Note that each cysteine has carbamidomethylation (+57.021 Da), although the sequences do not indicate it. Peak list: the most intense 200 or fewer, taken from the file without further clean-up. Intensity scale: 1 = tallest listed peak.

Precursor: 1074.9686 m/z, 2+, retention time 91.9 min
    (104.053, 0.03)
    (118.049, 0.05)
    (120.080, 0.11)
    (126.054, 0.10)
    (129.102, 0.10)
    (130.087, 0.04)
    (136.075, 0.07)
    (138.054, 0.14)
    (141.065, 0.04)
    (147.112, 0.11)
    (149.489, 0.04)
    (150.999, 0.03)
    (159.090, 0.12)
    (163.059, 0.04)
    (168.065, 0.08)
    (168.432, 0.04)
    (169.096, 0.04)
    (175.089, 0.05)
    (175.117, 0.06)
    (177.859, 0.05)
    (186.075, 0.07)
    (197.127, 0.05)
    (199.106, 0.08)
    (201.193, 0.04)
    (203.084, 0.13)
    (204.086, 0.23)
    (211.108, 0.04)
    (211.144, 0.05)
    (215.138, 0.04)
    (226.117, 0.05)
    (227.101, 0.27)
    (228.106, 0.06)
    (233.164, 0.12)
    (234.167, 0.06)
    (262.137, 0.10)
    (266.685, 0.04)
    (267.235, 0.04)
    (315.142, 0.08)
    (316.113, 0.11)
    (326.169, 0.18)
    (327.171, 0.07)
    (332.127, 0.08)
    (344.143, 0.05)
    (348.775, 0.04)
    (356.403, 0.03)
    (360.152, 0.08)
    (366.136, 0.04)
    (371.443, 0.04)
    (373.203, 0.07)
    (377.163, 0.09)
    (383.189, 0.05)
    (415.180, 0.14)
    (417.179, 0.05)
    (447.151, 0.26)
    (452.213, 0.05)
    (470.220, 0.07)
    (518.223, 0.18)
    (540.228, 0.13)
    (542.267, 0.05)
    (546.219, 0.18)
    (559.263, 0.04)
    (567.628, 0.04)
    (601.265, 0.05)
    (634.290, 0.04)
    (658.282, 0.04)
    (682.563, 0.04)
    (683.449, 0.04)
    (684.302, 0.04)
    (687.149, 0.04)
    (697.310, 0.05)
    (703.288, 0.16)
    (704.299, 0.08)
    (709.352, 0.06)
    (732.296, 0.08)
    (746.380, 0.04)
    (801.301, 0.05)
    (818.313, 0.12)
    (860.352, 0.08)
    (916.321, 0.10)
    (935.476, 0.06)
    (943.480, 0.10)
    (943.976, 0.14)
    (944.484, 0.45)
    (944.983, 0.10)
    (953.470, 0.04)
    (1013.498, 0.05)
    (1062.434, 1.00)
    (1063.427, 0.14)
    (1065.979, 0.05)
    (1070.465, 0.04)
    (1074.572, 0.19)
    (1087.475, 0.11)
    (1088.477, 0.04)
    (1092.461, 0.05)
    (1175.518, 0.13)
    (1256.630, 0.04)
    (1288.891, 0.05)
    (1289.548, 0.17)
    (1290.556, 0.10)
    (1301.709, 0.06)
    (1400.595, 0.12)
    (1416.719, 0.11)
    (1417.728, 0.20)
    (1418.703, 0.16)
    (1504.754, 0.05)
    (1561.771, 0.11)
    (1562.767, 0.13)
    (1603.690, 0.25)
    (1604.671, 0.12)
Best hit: MAEDVWQNLPFDYYDDK - confident, 99%
Monoisotopic mass: 2147.9146 Da
Error: +3.7 ppm
Intensity explained: 46%
Backbone bonds with an ion: 14 of 16
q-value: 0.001
Neutral mass: 2147.923 Da
Peptide ends: one end was not made by the enzyme
Order not fixed by the main ion series: M1-A2, P10-F11
Annotation: 1062.434: y8 | 447.151: b4 | 1603.690: y12 | 518.223: a5 | 546.219: b5 | 1289.548: y10 | 703.288: y5 | 415.180: int AEDV | 540.228: y4 | 1175.518: y9 | 203.084: b2 | 818.313: y6 | 1400.595: y11-NH3 | 159.090: imm W | 147.112: y1 | 120.080: imm F | 1087.475: b9 | 316.113: int AED | 262.137: y2 | 129.102: y1-H2O | 1290.556: y10 iso1 | 377.163: y3 | 704.299: a6 | 860.352: b7 | 360.152: int PFD | 732.296: b6 | 315.142: int WQ | 332.127: b3 | 136.075: imm Y | 801.301: int PFDYYD | 175.089: a2 | 542.267: int WQNL | 211.144: int LP | 344.143: int EDV | 1088.477: b9 iso1 | 1070.465: b9-NH3 | 130.087: y1-NH3 | 104.053: imm M

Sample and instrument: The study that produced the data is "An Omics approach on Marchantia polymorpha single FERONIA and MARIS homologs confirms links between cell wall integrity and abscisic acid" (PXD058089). The sample analysed here came from Marchantia polymorpha. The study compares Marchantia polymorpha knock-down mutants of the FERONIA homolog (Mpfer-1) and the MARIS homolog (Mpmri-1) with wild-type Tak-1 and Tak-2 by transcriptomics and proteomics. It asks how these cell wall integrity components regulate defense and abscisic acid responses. Experimental condition: run type: fraction series; material: thallus with rhizoids; pooled conditions: Tak-1, Tak-2, Mpfer-1, Mpmri-1; extract: strong cation exchange fractionation; fraction: SCX fraction 6. Peptides were produced with trypsin as the protease. Acquisition details: instrument Q Exactive Plus, fragmentation HCD.